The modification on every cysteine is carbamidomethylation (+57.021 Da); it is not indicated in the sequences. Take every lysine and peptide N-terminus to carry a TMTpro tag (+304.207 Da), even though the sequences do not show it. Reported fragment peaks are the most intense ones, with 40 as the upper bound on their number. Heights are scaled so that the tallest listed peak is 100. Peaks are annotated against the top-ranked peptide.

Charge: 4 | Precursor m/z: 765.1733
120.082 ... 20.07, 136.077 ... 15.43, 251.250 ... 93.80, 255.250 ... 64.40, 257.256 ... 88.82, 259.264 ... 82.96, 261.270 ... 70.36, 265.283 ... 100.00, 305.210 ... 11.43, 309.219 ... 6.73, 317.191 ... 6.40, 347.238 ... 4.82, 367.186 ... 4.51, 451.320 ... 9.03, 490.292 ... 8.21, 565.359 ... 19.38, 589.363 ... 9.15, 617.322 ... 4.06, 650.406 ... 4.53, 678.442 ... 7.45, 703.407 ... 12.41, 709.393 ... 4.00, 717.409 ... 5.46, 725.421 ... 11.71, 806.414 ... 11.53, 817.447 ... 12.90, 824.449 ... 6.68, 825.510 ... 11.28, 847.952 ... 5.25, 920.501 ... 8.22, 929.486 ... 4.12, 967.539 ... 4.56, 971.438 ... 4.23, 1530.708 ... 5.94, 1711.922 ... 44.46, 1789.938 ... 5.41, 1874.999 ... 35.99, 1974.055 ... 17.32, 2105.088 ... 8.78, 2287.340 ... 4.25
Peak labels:
| m/z | ion |
|---|---|
| 451.320 | y1 |
| 565.359 | y2 |
| 678.442 | y3 |
| 825.510 | y4 |
| 490.292 | b2 |
| 589.363 | b3 |
| 703.407 | b4 |
| 817.447 | b5 |
| 725.421 | b8^2+ |
| 1711.922 | b10 |
| 1874.999 | b11 |
| 1974.055 | b12 |
| 2105.088 | b13 |
| 847.952 | b10-NH3^2+ |
| 929.486 | b11-NH3^2+ |
| 824.449 | int(EKFD) |
| 120.082 | F immonium |
| 136.077 | Y immonium |
Rank 1: QGVNNAEKFDYVMQFLNK
Conf.: 0.99
Molecular formula: C120[13C]21H220N28[15N]6O38S; Calculated mass: 3056.6575 Da; Precursor error: +2.2 ppm; Explained intensity: 30%; Cleavages seen: 13 of 17; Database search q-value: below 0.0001

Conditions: The sample was prepared from Cricetulus griseus. Experimental condition: run type: fraction series; strain: CHO-K1 GS; material: cells; extract: tryptic peptides, high pH reversed-phase fraction; fraction: fraction 4. Protease: trypsin. Instrument | timsTOF Pro.